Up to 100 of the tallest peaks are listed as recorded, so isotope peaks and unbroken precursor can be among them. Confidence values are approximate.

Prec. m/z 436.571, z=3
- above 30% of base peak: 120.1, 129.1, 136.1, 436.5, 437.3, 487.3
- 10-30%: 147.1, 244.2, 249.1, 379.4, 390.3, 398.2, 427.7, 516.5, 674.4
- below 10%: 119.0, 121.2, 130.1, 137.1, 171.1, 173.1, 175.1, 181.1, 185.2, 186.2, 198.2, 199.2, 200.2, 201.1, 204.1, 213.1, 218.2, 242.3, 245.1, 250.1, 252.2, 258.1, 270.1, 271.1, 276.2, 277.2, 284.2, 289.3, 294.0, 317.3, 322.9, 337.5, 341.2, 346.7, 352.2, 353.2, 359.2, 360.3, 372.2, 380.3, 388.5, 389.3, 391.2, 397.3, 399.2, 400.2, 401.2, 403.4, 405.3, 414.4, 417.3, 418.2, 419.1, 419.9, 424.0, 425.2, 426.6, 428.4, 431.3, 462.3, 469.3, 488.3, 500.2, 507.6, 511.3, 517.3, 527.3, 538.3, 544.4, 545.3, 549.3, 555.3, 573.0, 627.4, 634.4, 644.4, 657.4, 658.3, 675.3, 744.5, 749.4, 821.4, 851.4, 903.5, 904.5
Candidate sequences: {"YIKGPDFPTAAK": "99%"}
Mods: none
Calculated monoisotopic mass: 1306.6921 Da
Source protein: DNA gyrase subunit A (gyrA, B8I2A6)
Organism: Ruminiclostridium cellulolyticum
Precursor neutral mass: 1306.691 Da
Fragment ions: 120.1 = Imm-F, 129.1 = y1-H2O, 136.1 = Imm-Y, 147.1 = y1, 201.1 = y2-NH3, 218.2 = y2, 244.2 = y5^2, 249.1 = a2, 277.2 = b2, 289.3 = y3, 390.3 = y4, 405.3 = b3, 424.0 = y8^2, 462.3 = b4, 469.3 = y5-H2O, 487.3 = y5, 488.3 = y5 iso1, 516.5 = y10^2, 634.4 = y6, 674.4 = b6, 675.3 = b6 iso1, 749.4 = y7, 821.4 = b7, 903.5 = y9, 904.5 = y9 iso1

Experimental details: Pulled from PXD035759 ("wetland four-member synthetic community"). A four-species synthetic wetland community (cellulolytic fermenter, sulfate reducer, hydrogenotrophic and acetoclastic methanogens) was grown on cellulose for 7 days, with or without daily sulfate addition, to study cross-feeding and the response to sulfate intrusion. Conditions of this sample: organism: Ruminiclostridium cellulolyticum + Desulfovibrio vulgaris + Methanospirillum hungatei + Methanosaeta concilii; strain: H10 + Hildenborough + JF-1 + GP6; material: cells (quad-culture cell pellet); medium: modified VM medium with 10 g/L cellulose. Protease: trypsin. Instrument: LTQ Orbitrap Elite (fragmentation by HCD). MS2 resolution: low (0.5 m/z tolerance).